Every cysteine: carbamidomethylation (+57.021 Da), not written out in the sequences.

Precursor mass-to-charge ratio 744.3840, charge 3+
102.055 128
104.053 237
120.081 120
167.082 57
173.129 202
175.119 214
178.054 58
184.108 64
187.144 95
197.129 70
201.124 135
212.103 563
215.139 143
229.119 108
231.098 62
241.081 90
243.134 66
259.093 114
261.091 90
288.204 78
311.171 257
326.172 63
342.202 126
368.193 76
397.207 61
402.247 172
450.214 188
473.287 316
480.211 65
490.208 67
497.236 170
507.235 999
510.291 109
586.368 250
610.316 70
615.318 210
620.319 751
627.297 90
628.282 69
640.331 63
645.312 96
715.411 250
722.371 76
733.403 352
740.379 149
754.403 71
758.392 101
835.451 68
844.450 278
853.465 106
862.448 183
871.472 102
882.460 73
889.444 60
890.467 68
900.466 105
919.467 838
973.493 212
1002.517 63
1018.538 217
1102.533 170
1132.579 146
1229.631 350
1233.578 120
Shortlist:
#1 LTESVDLLMPNVGEIIGGSMR [very high]
Chemical formula: C95H163N25O32S2
Monoisotopic mass: 2230.1337 Da
Mass error: -1.6 ppm
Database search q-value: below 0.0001
Source protein: Asparagine--tRNA ligase, cytoplasmic (DPMN_115453, A0A9D4QSH3)
Precursor neutral mass: 2230.130 Da
Labelled peaks:
- imm(E), 102.06
- imm(M), 104.05
- y1, 175.12
- internal-PN-CO, 184.11
- a2, 187.14
- b2-H2O, 197.13
- internal-PN, 212.10
- b2, 215.14
- internal-DL, 229.12
- internal-TE, 231.10
- internal-EI, 243.13
- internal-PNV, 311.17
- b3-H2O, 326.17
- internal-DLL, 342.20
- internal-PNVG, 368.19
- y4, 450.21
- y5-NH3, 490.21
- internal-PNVGE, 497.24
- y5, 507.24
- internal-PNVGEI, 610.32
- y12²⁺, 615.32
- y6, 620.32
- b6-H2O, 627.30
- b6, 645.31
- y7, 733.40
- b7-H2O, 740.38
- b7, 758.39
- b8-H2O, 853.47
- y8, 862.45
- b8, 871.47
- y9, 919.47
- b9, 1002.52
- y10, 1018.54
- y11, 1132.58
- y12, 1229.63
Probably co-isolated: TVEQSLLEVMEEEELANLR (3+), giving b2 201.12, y2 288.20, y3 402.25, y4 473.29, y5 586.37, y6 715.41, y7 844.45, b8 900.47, y8 973.49, y9 1102.53, y10 1233.58

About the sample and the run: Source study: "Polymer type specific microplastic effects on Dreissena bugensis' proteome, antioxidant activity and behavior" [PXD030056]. Source organism: Dreissena rostriformis bugensis. Recorded for this sample: material: digestive gland. Proteins were subjected to digestion with trypsin. Instrument used: Q Exactive HF-X.